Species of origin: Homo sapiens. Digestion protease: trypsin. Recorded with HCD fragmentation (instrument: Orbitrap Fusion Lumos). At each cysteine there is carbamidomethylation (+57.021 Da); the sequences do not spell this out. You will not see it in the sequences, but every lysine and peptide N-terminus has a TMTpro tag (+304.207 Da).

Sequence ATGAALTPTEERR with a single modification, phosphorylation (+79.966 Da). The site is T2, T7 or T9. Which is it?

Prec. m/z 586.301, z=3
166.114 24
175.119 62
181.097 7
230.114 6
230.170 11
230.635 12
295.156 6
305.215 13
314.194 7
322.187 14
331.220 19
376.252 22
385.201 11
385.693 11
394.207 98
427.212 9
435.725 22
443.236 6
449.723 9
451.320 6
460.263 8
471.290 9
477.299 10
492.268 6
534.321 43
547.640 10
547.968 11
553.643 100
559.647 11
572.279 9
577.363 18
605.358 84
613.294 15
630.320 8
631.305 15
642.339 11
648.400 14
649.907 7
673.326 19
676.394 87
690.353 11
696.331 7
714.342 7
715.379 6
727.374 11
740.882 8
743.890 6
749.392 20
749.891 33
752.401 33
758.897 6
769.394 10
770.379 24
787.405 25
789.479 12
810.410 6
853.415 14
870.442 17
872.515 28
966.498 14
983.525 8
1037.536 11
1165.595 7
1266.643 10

The modification sits at T7, so the peptide is ATGAALT(ph)PTEERR. A fit to y6++ at 394.207, y5 at 690.353 and y6 at 787.405 is obtained with T7 and not with T9. On the basis of b3 at 534.321, b4 at 605.358 and b5 at 676.394, the site that fits is T7, not T2.

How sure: 99%
Peak annotations:
y2++: 166.114
y1: 175.119
internal TGA: 230.114
y3++: 230.635
y4++: 295.156
tag ion: 305.215
y2-NH3: 314.194
y2: 331.220
b1: 376.252
y6-H2O++: 385.201
y6-NH3++: 385.693
y6++: 394.207
y7-H3PO4++: 435.725
y3-NH3: 443.236
y3: 460.263
b2: 477.299
y8-H3PO4++: 492.268
b3: 534.321
prec-H3PO4+++: 553.643
y4-NH3: 572.279
a4: 577.363
b4: 605.358
internal PTEER: 613.294
y12-H3PO4++: 642.339
a5: 648.400
y5-NH3: 673.326
b5: 676.394
y5: 690.353
y6-H2O: 769.394
y6-NH3: 770.379
y6: 787.405
b6: 789.479
y7-H3PO4: 870.442
b7-H3PO4: 872.515
y8-H3PO4: 983.525